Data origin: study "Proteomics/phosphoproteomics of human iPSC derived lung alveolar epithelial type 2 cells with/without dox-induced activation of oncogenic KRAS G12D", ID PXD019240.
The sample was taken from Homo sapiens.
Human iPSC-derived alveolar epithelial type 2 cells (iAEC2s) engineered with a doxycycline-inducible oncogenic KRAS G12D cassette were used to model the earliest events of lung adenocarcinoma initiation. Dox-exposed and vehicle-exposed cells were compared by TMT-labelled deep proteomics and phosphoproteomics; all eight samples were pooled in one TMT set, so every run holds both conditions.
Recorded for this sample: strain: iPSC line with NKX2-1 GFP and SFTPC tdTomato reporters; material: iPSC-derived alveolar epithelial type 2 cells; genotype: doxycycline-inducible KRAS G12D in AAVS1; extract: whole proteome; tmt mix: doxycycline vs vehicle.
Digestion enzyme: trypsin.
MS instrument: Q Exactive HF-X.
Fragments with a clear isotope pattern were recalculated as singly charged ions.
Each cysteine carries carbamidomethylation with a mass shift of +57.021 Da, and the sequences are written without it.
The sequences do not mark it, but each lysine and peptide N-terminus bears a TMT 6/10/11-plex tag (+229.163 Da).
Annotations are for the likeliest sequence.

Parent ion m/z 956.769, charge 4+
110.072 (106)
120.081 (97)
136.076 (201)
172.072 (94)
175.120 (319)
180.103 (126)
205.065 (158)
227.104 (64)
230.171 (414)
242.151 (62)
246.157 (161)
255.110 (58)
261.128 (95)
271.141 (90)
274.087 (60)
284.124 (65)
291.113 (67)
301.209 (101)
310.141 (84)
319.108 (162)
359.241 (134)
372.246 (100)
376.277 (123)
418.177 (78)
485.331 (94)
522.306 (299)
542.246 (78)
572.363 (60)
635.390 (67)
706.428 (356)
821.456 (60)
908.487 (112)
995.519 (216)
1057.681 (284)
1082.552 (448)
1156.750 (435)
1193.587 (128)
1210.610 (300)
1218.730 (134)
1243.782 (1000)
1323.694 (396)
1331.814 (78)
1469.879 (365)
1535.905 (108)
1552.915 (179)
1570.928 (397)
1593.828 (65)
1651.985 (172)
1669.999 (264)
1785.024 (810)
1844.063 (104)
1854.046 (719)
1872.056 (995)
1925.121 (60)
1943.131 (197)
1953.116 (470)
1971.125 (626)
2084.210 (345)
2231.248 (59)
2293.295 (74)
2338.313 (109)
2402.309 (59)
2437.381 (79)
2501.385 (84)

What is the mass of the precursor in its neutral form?
Multiplying (m/z − 1.00728) by 4 gives a neutral mass of 3823.047 Da.

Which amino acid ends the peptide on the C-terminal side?
R, that is, arginine.

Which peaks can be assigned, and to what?
175.120 -> y1 | 246.157 -> y2 | 359.241 -> y3 | 522.306 -> y4 | 635.390 -> y5 | 706.428 -> y6 | 821.456 -> y7 | 908.487 -> y8 | 995.519 -> y9 | 1082.552 -> y10 | 1210.610 -> y11 | 1323.694 -> y12 | 1593.828 -> y15 | 301.209 -> b1 | 372.246 -> b2 | 485.331 -> b3 | 572.363 -> b4 | 1057.681 -> b7 | 1156.750 -> b8 | 1243.782 -> b9 | 1469.879 -> b11 | 1570.928 -> b12 | 1669.999 -> b13 | 1785.024 -> b14 | 1872.056 -> b15 | 1971.125 -> b16 | 2084.210 -> b17 | 2231.248 -> b18 | 2402.309 -> b20 | 2501.385 -> b21 | 1193.587 -> y11-NH3 | 1552.915 -> b12-H2O | 1651.985 -> b13-H2O | 1854.046 -> b15-H2O | 1953.116 -> b16-H2O | 2338.313 -> b20-CH4SO | 2437.381 -> b21-CH4SO | 1844.063 -> a15 | 1943.131 -> a16 | 172.072 -> int GN | 205.065 -> int M[Oxidation]G | 227.104 -> int PE | 242.151 -> int LQ | 261.128 -> int IM[Oxidation] | 271.141 -> int GNV | 319.108 -> int M[Oxidation]GN | 418.177 -> int M[Oxidation]GNV | 542.246 -> int PETVD | 136.076 -> imm(Y) | 230.171 -> tag ion

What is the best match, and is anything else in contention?
AALSAGKVSPETVDSVIM[Oxidation]GNVLQSSSDAIYLAR (prob. 99%)